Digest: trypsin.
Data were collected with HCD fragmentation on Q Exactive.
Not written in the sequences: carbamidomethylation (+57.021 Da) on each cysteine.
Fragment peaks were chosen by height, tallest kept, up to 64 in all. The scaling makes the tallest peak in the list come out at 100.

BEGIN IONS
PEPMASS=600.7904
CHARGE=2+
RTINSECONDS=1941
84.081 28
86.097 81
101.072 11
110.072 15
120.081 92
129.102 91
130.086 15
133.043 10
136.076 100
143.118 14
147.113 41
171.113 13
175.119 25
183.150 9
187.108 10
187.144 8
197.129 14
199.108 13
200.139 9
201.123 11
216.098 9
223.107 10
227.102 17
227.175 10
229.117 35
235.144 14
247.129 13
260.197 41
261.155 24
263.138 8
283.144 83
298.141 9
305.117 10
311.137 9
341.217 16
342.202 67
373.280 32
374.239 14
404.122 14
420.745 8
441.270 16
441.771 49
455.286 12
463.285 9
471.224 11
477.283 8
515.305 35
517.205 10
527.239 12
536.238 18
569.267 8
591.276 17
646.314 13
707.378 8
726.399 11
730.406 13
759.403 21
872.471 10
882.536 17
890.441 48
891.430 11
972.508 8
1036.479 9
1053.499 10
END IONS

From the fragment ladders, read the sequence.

Precursor m/z = 600.7904, charge = 2+, neutral mass = 1199.566 Da.

Reading from the C-terminal end, the y series starts at water plus a proton (19.018):
y1 147.113: +128.095 = K
y2 261.155: +114.042 = N
y3 374.239: +113.084 = L/I
y(n) 730.406: +356.167 = a gap that this step does not resolve
y(n) 890.441: +160.035 = C(+57.02)
y(n) 1053.499: +163.058 = Y
MH+ minus the last y ion: 147.07 = F

Sequence with mass gaps: FYC{356.167}LNK. L stands for leucine or isoleucine, which have the same mass.

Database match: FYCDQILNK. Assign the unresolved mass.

DQI weighs 356.170, for the gap of 356.167.
The peptide's calculated mass is 1199.564 Da.

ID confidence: 99%
Matched peaks:
84.081	imm(K-NH3)
86.097	imm(L/I)
101.072	imm(Q)
120.081	imm(F)
129.102	y1-H2O
130.086	y1-NH3
133.043	imm(C(cam))
136.076	imm(Y)
147.113	y1
261.155	y2
283.144	a2
311.137	b2
341.217	int(ILN)
374.239	y3
404.122	int(CDQ)
517.205	int(CDQI)
730.406	y6
890.441	y7
1036.479	y8-NH3
1053.499	y8